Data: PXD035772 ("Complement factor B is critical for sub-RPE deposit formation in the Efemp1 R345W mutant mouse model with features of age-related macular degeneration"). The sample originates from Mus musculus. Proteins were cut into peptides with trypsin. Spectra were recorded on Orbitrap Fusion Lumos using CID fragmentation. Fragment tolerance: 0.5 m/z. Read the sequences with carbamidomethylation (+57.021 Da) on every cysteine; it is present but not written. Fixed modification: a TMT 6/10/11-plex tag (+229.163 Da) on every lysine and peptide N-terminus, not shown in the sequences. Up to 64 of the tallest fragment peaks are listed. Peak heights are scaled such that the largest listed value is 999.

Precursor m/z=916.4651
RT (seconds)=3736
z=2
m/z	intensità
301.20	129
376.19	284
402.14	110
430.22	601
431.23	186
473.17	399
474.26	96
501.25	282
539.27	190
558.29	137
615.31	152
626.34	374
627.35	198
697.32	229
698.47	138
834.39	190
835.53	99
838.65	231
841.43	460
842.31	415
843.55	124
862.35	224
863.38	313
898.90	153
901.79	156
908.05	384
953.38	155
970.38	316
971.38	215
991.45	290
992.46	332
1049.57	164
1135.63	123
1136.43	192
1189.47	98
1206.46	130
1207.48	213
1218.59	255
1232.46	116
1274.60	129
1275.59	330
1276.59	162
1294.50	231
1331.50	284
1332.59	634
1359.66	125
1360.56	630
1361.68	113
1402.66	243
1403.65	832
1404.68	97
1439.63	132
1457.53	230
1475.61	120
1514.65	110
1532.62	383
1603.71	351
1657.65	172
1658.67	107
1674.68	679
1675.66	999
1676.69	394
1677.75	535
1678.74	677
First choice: AEAGGGW[+3.9949]EGSASYK
Assignment confidence: 0.90
Competing matches: none close
Formula: C74[13C]8H124N18[15N]2O27; Theoretical neutral mass: 1830.9154 Da; Error: +0.1 ppm; Protein match: WW domain-binding protein 2 (Wbp2, P97765); Protein positions: 98-111; Species: Mus musculus
Fragment annotation: 301.20 -> b1, 376.19 -> y1, 402.14 -> a2, 430.22 -> b2, 431.23 -> b2 iso1, 473.17 -> a3, 501.25 -> b3, 539.27 -> y2, 558.29 -> b4, 615.31 -> b5, 626.34 -> y3, 627.35 -> y3 iso1, 697.32 -> y4, 834.39 -> a7, 841.43 -> y6, 862.35 -> b7, 953.38 -> y7-NH3, 970.38 -> y7, 971.38 -> y7 iso1, 991.45 -> b8, 1135.63 -> b10, 1206.46 -> b11, 1274.60 -> y10, 1275.59 -> b12-H2O, 1276.59 -> b12-H2O iso1, 1331.50 -> y11, 1402.66 -> y12, 1514.65 -> y13-NH3